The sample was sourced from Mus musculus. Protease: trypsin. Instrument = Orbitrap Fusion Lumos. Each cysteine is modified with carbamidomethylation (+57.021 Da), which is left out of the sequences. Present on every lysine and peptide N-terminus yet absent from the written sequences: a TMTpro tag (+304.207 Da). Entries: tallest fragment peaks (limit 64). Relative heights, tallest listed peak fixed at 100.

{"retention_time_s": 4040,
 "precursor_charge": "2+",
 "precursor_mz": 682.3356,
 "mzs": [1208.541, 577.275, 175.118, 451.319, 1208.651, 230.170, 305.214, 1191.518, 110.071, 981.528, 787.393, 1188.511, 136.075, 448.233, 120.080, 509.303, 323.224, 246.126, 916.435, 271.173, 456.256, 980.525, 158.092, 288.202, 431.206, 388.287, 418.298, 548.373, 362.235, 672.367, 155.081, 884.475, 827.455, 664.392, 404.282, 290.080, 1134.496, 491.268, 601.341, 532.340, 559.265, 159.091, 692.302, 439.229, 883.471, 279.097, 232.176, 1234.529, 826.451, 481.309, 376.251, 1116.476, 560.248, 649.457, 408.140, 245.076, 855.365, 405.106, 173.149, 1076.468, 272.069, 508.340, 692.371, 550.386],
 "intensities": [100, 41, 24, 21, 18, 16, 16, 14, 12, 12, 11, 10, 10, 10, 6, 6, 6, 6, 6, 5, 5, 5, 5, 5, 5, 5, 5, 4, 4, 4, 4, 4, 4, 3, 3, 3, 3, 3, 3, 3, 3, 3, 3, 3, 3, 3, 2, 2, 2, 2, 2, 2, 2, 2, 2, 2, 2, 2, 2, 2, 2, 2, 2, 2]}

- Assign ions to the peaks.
  175.12  y1 +R
288.20  y2 +L
448.23  y3 +C
577.28  y4 +E
692.30  y5 +D
855.37  y6 +Y
362.24  b1 +G
509.30  b2 +F
672.37  b3 +Y
787.39  b4 +D
916.44  b5 +E
1076.47  b6 +C
158.09  y1-NH3
271.17  y2-NH3
431.21  y3-NH3
559.27  y4-H2O
560.25  y4-NH3
481.31  a2
405.11  internal-DEC
408.14  internal-YDE
120.08  F immonium
136.08  Y immonium
305.21  tag ion

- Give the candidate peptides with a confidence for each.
  GFYDECLR
Match probability: 99%

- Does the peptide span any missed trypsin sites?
  No, none.

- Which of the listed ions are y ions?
  y1, y2, y3, y4, y5 and y6.

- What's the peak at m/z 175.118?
  m/z 175.118 is y1: the last residue (R), charge 1+.

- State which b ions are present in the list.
  b1, b2, b3, b4, b5 and b6.